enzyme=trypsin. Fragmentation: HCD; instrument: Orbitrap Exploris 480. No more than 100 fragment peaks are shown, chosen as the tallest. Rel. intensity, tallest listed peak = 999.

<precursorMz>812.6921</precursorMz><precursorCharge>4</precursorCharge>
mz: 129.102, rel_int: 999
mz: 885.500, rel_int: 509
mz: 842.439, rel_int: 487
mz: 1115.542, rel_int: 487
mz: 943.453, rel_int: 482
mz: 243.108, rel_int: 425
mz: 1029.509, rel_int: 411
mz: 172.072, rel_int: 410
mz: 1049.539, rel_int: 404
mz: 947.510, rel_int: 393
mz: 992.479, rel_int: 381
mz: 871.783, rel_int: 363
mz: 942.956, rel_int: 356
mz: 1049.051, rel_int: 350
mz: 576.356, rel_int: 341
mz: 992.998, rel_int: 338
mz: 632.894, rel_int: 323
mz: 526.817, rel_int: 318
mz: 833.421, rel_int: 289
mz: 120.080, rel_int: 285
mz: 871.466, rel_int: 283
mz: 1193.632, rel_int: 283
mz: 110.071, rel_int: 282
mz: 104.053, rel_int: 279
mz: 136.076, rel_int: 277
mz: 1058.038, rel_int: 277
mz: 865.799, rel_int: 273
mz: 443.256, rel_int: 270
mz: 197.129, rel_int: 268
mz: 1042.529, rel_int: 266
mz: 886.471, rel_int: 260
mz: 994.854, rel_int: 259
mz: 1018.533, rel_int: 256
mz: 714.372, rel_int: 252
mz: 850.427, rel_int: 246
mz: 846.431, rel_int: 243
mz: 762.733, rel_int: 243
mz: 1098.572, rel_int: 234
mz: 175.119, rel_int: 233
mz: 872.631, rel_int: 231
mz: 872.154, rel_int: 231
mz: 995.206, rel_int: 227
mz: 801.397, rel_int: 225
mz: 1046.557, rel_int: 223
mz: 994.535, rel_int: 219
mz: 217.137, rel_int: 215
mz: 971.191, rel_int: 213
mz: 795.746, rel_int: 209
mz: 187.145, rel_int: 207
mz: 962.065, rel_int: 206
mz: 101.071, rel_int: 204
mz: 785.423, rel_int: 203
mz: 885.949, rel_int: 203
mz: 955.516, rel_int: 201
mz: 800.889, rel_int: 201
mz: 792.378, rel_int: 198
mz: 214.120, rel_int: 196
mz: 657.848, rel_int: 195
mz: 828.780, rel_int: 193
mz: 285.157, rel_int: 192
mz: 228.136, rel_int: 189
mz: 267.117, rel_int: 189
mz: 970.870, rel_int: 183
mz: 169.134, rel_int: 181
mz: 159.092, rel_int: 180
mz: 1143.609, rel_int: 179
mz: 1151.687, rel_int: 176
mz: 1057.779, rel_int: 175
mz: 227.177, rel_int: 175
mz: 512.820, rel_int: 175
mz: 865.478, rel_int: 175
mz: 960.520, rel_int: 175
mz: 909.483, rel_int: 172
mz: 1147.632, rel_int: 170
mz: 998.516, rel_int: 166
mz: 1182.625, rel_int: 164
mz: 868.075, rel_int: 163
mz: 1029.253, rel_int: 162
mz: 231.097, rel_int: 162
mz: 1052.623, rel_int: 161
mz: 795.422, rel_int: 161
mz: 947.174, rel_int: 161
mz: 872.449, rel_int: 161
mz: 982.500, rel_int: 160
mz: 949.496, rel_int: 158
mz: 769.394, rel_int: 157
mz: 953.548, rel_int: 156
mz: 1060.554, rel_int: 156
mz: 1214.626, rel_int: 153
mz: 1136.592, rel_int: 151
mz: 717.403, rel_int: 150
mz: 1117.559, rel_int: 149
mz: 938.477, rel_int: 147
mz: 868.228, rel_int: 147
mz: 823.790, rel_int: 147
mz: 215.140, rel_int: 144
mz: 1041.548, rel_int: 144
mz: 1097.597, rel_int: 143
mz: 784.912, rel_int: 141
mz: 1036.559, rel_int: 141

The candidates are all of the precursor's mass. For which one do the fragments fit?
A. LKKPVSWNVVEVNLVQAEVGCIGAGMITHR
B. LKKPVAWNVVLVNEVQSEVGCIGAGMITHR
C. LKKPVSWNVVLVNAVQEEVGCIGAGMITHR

The answer is C, LKKPVSWNVVLVNAVQEEVGCIGAGMITHR.

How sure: 99%
Peak assignments:
175.119: y1
714.372: y6
785.423: y7
842.439: y8
955.516: y9
1115.542: y11
1214.626: y12
800.889: y15^2
850.427: y16^2
885.949: y17^2
942.956: y18^2
992.479: y19^2
1049.051: y20^2
1098.572: y21^2
953.548: b8
1052.623: b9
526.817: b9^2
1151.687: b10
576.356: b10^2
632.894: b11^2
938.477: y9-NH3
792.378: y15-NH3^2
285.157: int VNA
101.071: immonium Q
104.053: immonium M
110.071: immonium H
159.092: immonium W
801.397: y15^2 M+1
943.453: y18^2 M+1